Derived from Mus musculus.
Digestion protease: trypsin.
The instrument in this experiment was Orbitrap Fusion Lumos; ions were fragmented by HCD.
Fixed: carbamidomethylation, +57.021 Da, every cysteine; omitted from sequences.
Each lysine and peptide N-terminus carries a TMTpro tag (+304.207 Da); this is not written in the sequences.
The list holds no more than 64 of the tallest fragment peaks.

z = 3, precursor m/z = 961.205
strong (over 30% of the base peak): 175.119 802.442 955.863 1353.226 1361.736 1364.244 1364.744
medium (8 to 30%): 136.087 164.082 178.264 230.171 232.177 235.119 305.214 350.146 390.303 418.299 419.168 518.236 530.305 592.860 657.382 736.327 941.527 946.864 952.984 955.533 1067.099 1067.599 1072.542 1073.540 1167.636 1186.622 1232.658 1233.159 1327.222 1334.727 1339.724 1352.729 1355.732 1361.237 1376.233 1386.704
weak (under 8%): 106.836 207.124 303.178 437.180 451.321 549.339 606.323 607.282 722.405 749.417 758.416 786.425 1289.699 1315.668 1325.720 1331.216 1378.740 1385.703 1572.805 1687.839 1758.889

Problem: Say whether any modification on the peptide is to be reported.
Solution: No, there is none to report.

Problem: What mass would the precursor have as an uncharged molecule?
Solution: Neutral mass: 2880.593 Da; formula: (m/z − 1.00728) × 3.

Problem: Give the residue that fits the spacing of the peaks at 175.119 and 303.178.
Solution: A residue mass of 128.059, that of glutamine (Q), matches the observed gap of 128.059.

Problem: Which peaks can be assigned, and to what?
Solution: 955.86 = prec-NH3 3+ isotope, 175.12 = y1, 802.44 = y7, 1233.16 = y18 2+ isotope, 418.30 = b1, 955.53 = prec-NH3 3+, 305.21 = intact tag, 1067.60 = y15 2+ isotope, 390.30 = a1, 592.86 = y10 2+, 657.38 = y11 2+, 1232.66 = y18 2+, 1067.10 = y15 2+, 549.34 = b2, 786.43 = y13 2+, 749.42 = b4, 606.32 = y5, 303.18 = y2

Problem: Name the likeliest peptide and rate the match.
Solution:
1) IMAEKEEEELLRPVTTTQR | confident